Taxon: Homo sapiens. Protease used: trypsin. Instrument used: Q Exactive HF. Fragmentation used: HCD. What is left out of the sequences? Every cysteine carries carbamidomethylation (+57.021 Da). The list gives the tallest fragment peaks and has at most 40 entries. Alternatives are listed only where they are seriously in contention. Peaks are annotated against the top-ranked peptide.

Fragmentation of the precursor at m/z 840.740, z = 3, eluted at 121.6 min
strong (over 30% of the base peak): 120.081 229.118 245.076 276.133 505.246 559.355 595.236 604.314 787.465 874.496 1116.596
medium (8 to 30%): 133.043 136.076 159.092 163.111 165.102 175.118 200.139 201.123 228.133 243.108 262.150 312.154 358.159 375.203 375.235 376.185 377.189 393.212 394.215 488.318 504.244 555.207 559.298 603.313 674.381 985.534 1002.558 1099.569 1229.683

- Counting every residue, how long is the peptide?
  It contains 22 residues.

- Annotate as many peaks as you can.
  874.50 [y8]; 559.36 [y5]; 1116.60 [y10]; 245.08 [b2]; 787.47 [y7]; 674.38 [y6]; 358.16 [b3]; 1002.56 [y9]; 262.15 [y2]; 375.24 [y3]; 133.04 [imm C(cam)]; 488.32 [y4]; 1229.68 [y11]; 985.53 [y9-NH3]; 175.12 [y1]; 1099.57 [y10-NH3]

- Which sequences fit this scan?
  EDIVNQMTEACLNQSLDALLSR
Estimated confidence: firm, 99%

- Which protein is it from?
  Receptor-interacting serine/threonine-protein kinase 2 (RIPK2, O43353), residues 445 to 466.

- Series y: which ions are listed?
  y1, y2, y3, y4, y5, y6, y7, y8, y9, y10 and y11.